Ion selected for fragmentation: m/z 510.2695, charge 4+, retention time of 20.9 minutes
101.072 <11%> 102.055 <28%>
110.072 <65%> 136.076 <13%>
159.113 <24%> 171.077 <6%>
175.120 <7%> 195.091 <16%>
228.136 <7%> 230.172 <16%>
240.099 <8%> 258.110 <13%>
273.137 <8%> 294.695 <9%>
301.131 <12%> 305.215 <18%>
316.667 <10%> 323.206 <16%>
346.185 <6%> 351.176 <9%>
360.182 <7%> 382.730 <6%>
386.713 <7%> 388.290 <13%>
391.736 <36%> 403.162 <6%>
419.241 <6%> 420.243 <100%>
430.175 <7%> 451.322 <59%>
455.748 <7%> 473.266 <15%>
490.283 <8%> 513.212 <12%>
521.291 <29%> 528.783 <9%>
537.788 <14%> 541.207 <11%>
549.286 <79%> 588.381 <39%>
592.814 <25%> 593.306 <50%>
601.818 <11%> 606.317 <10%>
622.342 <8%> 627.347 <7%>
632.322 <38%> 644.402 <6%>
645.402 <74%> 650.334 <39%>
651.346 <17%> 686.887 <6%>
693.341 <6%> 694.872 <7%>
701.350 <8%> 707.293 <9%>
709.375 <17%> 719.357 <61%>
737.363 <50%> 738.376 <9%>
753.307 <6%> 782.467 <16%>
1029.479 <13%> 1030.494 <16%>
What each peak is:
Q immonium: 101.07
E immonium: 102.06
H immonium: 110.07
Y immonium: 136.08
VQ internal: 228.14
QE-H2O internal: 240.10
QE internal: 258.11
YH-CO internal: 273.14
y2²⁺: 294.70
YH internal: 301.13
tag ion: 305.22
y3²⁺: 323.21
y4²⁺: 391.74
b1: 420.24
EYH internal: 430.18
y1: 451.32
y5²⁺: 473.27
a2: 521.29
y6-H2O²⁺: 528.78
y6²⁺: 537.79
b2: 549.29
y2: 588.38
y7-H2O²⁺: 592.81
y7-NH3²⁺: 593.31
y7²⁺: 601.82
a3: 622.34
b3-H2O: 632.32
y3: 645.40
b3: 650.33
y8²⁺: 651.35
y9²⁺: 694.87
a4: 709.38
b4-H2O: 719.36
b4: 737.36
y4: 782.47
Peptide call: [TMTpro]-DETSVQEYHGHK[TMTpro] [secure, 99%]
Formula: C76[13C]14H138N20[15N]4O29 | Precursor error: +3.7 ppm | Intensity explained: 79% | Protein match: Prolyl endopeptidase (Prep, Q9QUR6) | Protein's organism: Mus musculus | Precursor neutral mass: 2037.049 Da

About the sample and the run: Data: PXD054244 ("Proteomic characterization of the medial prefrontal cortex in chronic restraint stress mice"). Taxon: Mus musculus. Conditions of this sample: material: medial prefrontal cortex. The proteins were cleaved with trypsin. Mass spectrometer used: Orbitrap Fusion Lumos.